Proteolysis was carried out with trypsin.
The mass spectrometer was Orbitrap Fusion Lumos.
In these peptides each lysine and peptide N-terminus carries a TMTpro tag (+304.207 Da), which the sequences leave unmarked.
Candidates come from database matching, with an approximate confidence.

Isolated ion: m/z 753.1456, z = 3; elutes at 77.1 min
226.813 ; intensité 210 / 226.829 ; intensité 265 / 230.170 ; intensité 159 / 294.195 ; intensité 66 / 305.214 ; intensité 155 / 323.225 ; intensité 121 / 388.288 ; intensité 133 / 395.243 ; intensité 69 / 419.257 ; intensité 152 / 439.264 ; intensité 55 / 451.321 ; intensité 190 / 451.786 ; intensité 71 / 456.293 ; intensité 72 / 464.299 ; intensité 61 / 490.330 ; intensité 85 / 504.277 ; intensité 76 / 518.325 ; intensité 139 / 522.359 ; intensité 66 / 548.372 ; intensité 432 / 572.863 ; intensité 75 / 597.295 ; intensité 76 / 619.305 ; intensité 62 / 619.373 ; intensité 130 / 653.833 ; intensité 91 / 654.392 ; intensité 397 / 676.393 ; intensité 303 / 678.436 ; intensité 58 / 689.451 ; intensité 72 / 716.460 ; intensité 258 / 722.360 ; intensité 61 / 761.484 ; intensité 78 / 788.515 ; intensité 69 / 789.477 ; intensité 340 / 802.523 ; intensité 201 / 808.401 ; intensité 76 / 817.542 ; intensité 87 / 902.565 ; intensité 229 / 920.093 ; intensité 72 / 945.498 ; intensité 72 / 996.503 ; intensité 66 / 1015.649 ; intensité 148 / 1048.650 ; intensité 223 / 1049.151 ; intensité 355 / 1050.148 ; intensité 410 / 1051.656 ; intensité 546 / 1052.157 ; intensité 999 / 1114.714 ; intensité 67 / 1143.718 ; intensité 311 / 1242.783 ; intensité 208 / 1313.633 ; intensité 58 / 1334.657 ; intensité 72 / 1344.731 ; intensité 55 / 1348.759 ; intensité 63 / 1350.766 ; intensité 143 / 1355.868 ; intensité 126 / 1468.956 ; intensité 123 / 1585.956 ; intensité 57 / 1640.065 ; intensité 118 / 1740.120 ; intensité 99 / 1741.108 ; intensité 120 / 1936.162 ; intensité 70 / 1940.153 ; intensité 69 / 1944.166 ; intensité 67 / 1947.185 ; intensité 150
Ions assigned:
  305.214 whole tag
  419.257 b1
  439.264 y4-17
  456.293 y4
  490.330 a2
  518.325 b2
  619.373 b3
  654.392 y6
  676.393 b4
  678.436 y10^2+
  761.484 a5
  789.477 b5
  802.523 b10^2+
  902.565 b6
  920.093 y15^2+
  1015.649 b7
  1114.714 b8
  1143.718 y8
  1242.783 y9
  1355.868 y10
  1468.956 y11
  1740.120 y14
Assignment: NVTGILIVGKPTPALR (prob. 0.99)
Molecular formula: C91[13C]14H183N23[15N]4O26; Monoisotopic mass: 2256.4179 Da; Mass error: -1.3 ppm; Matched intensity: 35%; Backbone bonds with an ion: 10 of 15; Order not shown by the fragments: G9-K10, P11-T12, P13-R16